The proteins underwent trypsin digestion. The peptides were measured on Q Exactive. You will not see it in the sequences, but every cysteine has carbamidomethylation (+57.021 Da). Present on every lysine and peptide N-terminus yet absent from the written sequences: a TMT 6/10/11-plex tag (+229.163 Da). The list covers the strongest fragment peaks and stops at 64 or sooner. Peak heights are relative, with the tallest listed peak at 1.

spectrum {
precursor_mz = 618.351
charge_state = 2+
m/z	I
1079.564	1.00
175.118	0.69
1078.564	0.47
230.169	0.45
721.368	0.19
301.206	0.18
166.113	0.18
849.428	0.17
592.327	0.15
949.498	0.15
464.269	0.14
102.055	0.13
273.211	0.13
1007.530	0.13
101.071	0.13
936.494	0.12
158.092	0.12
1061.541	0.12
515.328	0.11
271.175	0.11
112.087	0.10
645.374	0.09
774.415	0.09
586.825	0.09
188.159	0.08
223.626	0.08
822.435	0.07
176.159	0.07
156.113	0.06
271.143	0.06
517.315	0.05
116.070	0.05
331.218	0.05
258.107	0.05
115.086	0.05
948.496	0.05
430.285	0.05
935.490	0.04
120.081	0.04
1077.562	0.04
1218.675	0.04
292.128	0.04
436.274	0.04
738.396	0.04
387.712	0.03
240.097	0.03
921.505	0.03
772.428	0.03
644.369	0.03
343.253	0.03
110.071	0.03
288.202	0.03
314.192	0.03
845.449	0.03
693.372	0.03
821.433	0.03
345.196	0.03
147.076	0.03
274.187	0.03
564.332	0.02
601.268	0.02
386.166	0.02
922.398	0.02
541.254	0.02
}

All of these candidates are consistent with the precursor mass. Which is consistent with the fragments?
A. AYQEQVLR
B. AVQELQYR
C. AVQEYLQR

Chosen: A (AYQEQVLR). Series b and y, matched ions: 12 for A, 3 for B and 3 for C.

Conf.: very strong
Peak annotations:
Q immonium: 101.07
E immonium: 102.06
R-NH3 immonium: 112.09
y1-NH3+: 158.09
y1+: 175.12
whole tag: 230.17
y2-NH3+: 271.18
a1+: 273.21
y2+: 288.20
b1+: 301.21
QEQ internal: 386.17
a2+: 436.27
b2+: 464.27
y4+: 515.33
a3+: 564.33
b3+: 592.33
y5+: 644.37
a4+: 693.37
b4+: 721.37
y6+: 772.43
a5+: 821.43
b5+: 849.43
y7+: 935.49
b6+: 948.50